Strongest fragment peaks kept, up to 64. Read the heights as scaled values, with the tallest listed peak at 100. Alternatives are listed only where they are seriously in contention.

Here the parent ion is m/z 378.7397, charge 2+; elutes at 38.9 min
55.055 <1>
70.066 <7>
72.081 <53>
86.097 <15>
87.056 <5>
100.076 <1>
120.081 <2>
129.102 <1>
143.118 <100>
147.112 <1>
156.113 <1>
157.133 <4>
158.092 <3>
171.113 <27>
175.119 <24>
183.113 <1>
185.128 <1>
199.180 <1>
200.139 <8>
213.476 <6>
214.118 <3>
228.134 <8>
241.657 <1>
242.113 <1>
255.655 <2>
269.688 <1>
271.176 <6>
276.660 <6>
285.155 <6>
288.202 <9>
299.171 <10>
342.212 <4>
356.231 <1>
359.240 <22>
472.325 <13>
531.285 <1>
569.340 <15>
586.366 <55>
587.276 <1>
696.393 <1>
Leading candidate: AVNLAIR
Match confidence: 0.95
Runners-up: none close
Mods: none
Molecular formula: C33H61N11O9
Precursor mass error: -0.7 ppm
Matched intensity: 91%
Bond coverage: 5 of 6
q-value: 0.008
Source protein: Actin-related protein 2/3 complex subunit 5 (DPMN_111795, A0A9D4KEX7)
Neutral mass: 755.465 Da
Fragment matches:
72.081  imm. V
86.097  imm. L/I
87.056  imm. N
143.118  a2
157.133  int LA-CO
158.092  y1-NH3
171.113  b2
175.119  y1
185.128  int LA
200.139  int NL-CO
214.118  int VN
228.134  int NL
271.176  y2-NH3
285.155  b3
288.202  y2
299.171  int NLA
342.212  y3-NH3
359.240  y3
472.325  y4
569.340  y5-NH3
586.366  y5

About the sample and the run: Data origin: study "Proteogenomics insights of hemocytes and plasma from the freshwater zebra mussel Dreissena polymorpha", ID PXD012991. The sample analysed here came from Dreissena polymorpha. Proteins run briefly into SDS-PAGE, excised as a single band, trypsin digested; peptides analysed by LC-MS/MS on a Q Exactive HF. Proteins were digested with trypsin.